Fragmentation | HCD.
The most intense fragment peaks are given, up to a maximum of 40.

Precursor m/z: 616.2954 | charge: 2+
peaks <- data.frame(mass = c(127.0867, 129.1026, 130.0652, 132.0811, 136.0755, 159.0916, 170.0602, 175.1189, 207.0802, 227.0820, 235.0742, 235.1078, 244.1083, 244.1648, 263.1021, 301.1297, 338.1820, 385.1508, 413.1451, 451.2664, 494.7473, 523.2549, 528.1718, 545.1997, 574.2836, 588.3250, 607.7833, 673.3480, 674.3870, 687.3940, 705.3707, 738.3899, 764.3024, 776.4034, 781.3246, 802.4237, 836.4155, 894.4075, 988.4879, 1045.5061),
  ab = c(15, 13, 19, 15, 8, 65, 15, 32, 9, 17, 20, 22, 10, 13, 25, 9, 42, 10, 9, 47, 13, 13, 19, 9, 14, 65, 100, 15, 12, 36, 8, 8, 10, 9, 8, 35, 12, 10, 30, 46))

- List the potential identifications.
  WGGEDVHLYR (confidence 0.99)

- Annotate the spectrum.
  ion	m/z
imm(Y)	136.0755
imm(W)	159.0916
y(1)+	175.1189
b(2)+	244.1083
b(3)+	301.1297
y(2)+	338.1820
y(3)+	451.2664
y(8)++	494.7473
y(9)++	523.2549
b(5)+	545.1997
y(4)+	588.3250
prec-NH3++	607.7833
y(5)+	687.3940
b(7)+	781.3246
y(6)+	802.4237
b(8)+	894.4075
y(8)+	988.4879
y(9)+	1045.5061

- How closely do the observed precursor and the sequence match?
  The mass error is -1.6 ppm, as the calculated m/z is 616.2964.

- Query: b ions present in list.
  b2, b3, b5, b7 and b8.